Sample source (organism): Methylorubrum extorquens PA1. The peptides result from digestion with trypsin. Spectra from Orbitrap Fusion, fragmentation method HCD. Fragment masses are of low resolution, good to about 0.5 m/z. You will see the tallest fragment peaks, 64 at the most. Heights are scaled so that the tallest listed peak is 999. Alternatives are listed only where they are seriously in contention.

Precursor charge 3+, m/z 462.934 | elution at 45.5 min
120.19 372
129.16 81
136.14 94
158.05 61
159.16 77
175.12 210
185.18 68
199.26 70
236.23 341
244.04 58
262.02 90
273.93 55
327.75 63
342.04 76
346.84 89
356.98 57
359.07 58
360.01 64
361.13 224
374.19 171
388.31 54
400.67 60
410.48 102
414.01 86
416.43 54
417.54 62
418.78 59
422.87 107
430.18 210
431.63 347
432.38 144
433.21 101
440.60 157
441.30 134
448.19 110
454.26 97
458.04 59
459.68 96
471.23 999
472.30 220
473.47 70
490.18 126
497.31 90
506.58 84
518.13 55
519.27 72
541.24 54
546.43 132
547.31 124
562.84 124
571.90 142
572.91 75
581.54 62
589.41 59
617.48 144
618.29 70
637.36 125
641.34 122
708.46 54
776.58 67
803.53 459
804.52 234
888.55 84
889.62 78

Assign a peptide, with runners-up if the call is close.
RYLLAEGLPAQR, 99%

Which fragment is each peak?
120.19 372 unassigned
129.16 81 a(1)
136.14 94 imm Y
158.05 61 y(1)-NH3
159.16 77 unassigned
175.12 210 y(1)
185.18 68 unassigned
199.26 70 unassigned
236.23 341 y(4)^2+
244.04 58 unassigned
262.02 90 unassigned
273.93 55 unassigned
327.75 63 unassigned
342.04 76 unassigned
346.84 89 unassigned
356.98 57 unassigned
359.07 58 unassigned
360.01 64 unassigned
361.13 224 unassigned
374.19 171 y(3)
388.31 54 unassigned
400.67 60 unassigned
410.48 102 unassigned
414.01 86 unassigned
416.43 54 unassigned
417.54 62 unassigned
418.78 59 unassigned
422.87 107 unassigned
430.18 210 unassigned
431.63 347 unassigned
432.38 144 unassigned
433.21 101 unassigned
440.60 157 unassigned
441.30 134 unassigned
448.19 110 unassigned
454.26 97 y(4)-NH3
458.04 59 unassigned
459.68 96 unassigned
471.23 999 y(4)
472.30 220 y(4) isotope
473.47 70 unassigned
490.18 126 unassigned
497.31 90 unassigned
506.58 84 unassigned
518.13 55 unassigned
519.27 72 unassigned
541.24 54 unassigned
546.43 132 b(4)
547.31 124 unassigned
562.84 124 unassigned
571.90 142 unassigned
572.91 75 unassigned
581.54 62 unassigned
589.41 59 a(5)
617.48 144 b(5)
618.29 70 b(5) isotope
637.36 125 unassigned
641.34 122 y(6)
708.46 54 unassigned
776.58 67 unassigned
803.53 459 b(7)
804.52 234 b(7) isotope
888.55 84 unassigned
889.62 78 unassigned

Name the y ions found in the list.
y1, y3, y4 and y6.